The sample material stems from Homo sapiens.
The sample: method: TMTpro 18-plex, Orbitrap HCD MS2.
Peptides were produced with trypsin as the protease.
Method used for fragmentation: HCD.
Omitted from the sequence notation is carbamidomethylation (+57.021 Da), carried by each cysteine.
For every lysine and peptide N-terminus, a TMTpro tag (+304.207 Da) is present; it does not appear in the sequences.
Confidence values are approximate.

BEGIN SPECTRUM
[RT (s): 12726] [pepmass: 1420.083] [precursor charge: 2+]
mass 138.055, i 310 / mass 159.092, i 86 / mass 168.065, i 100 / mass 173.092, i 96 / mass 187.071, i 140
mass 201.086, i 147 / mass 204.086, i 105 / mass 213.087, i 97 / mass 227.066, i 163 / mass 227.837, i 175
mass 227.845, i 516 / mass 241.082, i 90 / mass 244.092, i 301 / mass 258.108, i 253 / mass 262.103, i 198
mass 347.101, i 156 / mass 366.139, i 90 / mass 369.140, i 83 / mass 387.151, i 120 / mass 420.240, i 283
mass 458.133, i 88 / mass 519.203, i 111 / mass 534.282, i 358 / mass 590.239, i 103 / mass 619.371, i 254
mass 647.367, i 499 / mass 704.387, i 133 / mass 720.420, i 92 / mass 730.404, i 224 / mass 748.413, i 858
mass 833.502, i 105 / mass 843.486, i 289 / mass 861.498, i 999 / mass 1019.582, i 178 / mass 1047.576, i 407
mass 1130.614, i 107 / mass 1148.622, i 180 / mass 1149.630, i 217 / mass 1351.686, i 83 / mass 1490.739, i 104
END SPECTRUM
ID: DNLTLWTS[+79.9663]DSAGEECDAAEGAEN
Probability: 0.60
Other possibilities: DNLTLWTSDS[+79.9663]AGEECDAAEGAEN (confidence 0.40)
The doubt is over which residue is modified.
From protein: 14-3-3 protein theta (YWHAQ, P27348)
Protein positions: 223-245
Protein's organism: Homo sapiens
Observed mass: 2838.151 Da
Peak identities for the leading candidate: {"159.092": "Imm-W", "173.092": "internal AE-CO", "187.071": "internal GE", "201.086": "internal AE", "244.092": "y2-H2O", "258.108": "internal AGE", "262.103": "y2", "347.101": "internal CDA", "387.151": "internal AGEE", "420.240": "b1", "519.203": "y5", "534.282": "b2", "590.239": "y6", "619.371": "a3", "647.367": "b3", "720.420": "a4", "730.404": "b4-H2O", "748.413": "b4", "833.502": "a5", "843.486": "b5-H2O", "861.498": "b5", "1019.582": "a6", "1047.576": "b6", "1130.614": "b7-H2O", "1148.622": "b7", "1149.630": "b7 13C", "1490.739": "b11-H3PO4"}